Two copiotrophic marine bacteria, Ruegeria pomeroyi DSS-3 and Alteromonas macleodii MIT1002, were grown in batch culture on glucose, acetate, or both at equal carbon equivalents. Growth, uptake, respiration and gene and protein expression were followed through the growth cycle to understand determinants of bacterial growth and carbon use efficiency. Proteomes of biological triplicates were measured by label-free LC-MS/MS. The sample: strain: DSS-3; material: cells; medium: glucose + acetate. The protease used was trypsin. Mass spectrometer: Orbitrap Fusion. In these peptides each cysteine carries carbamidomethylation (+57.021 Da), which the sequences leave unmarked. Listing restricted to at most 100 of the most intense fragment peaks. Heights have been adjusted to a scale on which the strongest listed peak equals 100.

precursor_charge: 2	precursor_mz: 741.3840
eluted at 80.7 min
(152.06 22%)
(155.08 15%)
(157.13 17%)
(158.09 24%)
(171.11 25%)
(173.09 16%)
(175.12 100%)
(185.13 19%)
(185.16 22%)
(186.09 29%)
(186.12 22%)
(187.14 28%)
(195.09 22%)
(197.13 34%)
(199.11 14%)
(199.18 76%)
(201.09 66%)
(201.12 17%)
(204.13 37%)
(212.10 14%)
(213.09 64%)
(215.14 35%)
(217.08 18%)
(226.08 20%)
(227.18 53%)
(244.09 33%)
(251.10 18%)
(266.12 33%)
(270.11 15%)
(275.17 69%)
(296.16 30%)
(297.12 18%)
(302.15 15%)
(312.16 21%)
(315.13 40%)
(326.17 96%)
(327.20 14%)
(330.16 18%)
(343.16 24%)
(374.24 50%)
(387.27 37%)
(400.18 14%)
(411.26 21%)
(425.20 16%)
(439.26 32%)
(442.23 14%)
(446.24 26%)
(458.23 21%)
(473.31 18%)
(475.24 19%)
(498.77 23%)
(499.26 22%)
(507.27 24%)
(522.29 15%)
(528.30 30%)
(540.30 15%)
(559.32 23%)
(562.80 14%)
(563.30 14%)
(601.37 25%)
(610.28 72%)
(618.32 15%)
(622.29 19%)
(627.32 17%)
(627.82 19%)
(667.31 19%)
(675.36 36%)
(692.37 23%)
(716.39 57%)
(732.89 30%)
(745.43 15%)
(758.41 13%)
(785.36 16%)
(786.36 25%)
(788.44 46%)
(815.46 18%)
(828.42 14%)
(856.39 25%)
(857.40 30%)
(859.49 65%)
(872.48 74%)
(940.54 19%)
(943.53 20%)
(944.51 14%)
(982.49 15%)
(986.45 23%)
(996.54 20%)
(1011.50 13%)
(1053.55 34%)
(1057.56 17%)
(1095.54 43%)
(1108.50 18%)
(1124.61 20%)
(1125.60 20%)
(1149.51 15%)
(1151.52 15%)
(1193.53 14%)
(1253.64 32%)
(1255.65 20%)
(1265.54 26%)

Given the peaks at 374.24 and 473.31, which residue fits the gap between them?
The two peaks differ by 99.07; this matches valine (V), residue mass 99.07.

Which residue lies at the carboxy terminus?
Lysine, K.

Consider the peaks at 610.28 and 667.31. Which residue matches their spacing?
The interval measures 57.03 and matches glycine (G), residue mass 57.02.

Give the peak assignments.
186.12 y2-H2O
197.13 a2
204.13 y2
244.09 int(DGA)
275.17 y3
296.16 b3
297.12 int(AEN-H2O)
315.13 int(AEN)
327.20 int(GAVV)
343.16 int(AGVD)
374.24 y4
425.20 b4
473.31 y5
601.37 y7
610.28 b6
667.31 b7
716.39 y8
815.46 y9
872.48 y10
943.53 y11
1057.56 y12

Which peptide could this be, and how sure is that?
[Gln->pyro-Glu]-QIAENAGVDGAVVAGK, 99%

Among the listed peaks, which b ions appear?
b3, b4, b6 and b7.

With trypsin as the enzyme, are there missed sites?
Zero.

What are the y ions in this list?
y2, y3, y4, y5, y7, y8, y9, y10, y11 and y12.